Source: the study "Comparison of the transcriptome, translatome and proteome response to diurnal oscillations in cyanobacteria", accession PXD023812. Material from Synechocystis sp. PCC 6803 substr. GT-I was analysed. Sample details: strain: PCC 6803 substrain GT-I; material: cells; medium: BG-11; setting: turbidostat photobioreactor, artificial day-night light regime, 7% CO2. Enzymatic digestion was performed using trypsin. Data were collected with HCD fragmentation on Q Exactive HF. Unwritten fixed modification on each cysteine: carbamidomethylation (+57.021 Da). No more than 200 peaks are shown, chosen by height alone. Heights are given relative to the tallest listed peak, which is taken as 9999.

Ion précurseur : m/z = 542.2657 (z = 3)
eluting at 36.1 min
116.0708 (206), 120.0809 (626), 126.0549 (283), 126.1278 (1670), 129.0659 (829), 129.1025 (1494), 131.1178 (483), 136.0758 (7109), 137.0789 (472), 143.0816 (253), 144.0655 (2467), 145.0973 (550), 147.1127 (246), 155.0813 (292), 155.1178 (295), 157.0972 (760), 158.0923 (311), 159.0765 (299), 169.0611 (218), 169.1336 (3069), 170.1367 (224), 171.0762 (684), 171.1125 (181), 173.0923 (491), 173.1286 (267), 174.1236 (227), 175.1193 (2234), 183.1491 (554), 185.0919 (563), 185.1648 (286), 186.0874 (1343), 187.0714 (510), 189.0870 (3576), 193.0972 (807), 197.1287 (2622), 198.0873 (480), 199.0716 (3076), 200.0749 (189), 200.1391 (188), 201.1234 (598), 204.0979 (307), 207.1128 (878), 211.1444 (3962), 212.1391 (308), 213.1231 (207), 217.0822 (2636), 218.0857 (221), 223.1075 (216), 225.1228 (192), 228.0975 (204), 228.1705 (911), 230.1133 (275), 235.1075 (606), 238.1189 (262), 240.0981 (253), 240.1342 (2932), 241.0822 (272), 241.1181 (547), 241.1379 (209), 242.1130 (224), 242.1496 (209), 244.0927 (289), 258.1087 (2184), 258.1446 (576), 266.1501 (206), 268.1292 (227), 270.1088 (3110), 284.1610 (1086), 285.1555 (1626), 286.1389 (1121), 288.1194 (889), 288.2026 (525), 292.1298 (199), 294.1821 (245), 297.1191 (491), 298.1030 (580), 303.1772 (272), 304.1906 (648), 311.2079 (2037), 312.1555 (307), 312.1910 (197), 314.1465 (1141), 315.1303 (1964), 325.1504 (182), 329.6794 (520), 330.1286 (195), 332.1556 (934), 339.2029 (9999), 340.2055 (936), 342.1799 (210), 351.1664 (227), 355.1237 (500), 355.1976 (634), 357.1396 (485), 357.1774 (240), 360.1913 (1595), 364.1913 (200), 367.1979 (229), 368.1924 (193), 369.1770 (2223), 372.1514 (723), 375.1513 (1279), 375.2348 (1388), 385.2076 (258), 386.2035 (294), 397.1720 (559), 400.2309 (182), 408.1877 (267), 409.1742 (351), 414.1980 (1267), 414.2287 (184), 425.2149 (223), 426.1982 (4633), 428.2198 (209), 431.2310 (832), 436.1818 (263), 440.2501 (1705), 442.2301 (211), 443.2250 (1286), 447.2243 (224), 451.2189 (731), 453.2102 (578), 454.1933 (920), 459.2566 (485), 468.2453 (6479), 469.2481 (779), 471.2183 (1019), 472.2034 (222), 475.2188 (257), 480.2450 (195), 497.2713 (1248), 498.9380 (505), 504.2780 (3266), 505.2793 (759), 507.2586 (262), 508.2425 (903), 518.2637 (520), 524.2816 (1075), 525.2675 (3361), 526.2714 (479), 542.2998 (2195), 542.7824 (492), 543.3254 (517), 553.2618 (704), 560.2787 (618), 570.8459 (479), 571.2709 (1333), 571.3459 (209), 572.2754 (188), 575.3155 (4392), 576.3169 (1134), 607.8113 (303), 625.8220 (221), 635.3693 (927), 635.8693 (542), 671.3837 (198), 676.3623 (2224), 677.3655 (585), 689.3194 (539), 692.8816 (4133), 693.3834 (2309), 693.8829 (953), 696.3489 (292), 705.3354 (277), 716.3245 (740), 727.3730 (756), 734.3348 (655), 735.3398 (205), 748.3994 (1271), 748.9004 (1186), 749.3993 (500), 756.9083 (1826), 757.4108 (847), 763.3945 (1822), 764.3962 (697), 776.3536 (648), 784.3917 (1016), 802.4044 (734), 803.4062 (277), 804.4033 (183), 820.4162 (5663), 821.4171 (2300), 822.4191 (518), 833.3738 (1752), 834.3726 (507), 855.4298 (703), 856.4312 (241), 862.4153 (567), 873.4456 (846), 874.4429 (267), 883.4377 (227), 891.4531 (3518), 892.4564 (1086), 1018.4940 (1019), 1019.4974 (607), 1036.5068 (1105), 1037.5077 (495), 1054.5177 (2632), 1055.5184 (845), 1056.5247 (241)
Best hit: N[Deamidated]TASPVYAGSTAESLR [0.98]
Chemical formula: C68H109N19O27
Calculated monoisotopic mass: 1623.7740 Da
Intensity explained: 37%
Species: Synechocystis sp.
Neutral mass: 1623.775 Da
Order not fixed by the main ion series: N1-T2
Ions assigned: 136.0758 = immonium Y | 820.4162 = y8 | 575.3155 = y5 | 189.0870 = a2 | 891.4531 = y9 | 504.2780 = y4 | 270.1088 = b3-H2O | 199.0716 = b2-H2O | 217.0822 = b2 | 1054.5177 = y10 | 821.4171 = y8 iso1 | 175.1193 = y1 | 676.3623 = y6 | 763.3945 = y7 | 360.1913 = internal PVY | 375.2348 = y3 | 571.2709 = b6 | 375.1513 = b4 | 576.3169 = y5 iso1 | 1036.5068 = y10-H2O | 892.4564 = y9 iso1 | 284.1610 = internal SPV | 454.1933 = b5-H2O | 288.1194 = b3 | 873.4456 = y9-H2O | 1055.5184 = y10 iso1 | 431.2310 = internal PVYA | 505.2793 = y4 iso1 | 716.3245 = b7-H2O | 802.4044 = y8-H2O | 553.2618 = b6-H2O | 764.3962 = y7 iso1 | 734.3348 = b7 | 355.1976 = internal ASPV | 677.3655 = y6 iso1 | 288.2026 = y2 | 329.6794 = y6-H2O++ | 822.4191 = y8 iso2 | 1037.5077 = y10-H2O iso1 | 357.1396 = b4-H2O | 137.0789 = immonium Y iso1 | 158.0923 = y1-NH3 | 696.3489 = y14-NH3++ | 803.4062 = y8-H2O iso1 | 874.4429 = y9-H2O iso1 | 1056.5247 = y10 iso2 | 357.1774 = internal TASP | 447.2243 = internal SPVY | 472.2034 = b5 | 218.0857 = b2 iso1 | 625.8220 = y12++ | 266.1501 = internal SPV-H2O | 735.3398 = b7 iso1 | 292.1298 = internal YAG | 200.0749 = b2-H2O iso1 | 572.2754 = b6 iso1 | 804.4033 = y8-H2O iso2